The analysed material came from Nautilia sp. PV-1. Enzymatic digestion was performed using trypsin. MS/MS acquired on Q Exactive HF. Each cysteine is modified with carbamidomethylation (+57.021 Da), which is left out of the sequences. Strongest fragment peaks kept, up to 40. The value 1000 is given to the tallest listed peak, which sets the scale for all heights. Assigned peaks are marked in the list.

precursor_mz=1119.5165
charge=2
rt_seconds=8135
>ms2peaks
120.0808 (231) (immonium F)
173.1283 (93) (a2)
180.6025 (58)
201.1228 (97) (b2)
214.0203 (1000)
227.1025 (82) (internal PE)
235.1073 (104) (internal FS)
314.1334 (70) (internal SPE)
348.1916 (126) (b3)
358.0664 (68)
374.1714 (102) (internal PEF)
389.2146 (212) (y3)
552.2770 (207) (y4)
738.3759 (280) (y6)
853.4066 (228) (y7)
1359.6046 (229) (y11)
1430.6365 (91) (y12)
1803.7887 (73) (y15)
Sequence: SLFSPEFATFEEDSVYNQK [99%]
Modified residues: none
Chemical formula: C102H144N22O35
Monoisotopic mass: 2237.0164 Da
Mass error: +0.9 ppm
Intensity explained: 66%
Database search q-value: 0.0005
Observed mass: 2237.018 Da
Order not shown by the fragments: S1-L2, P5-F7, T9-E12, S14-V15, N17-K19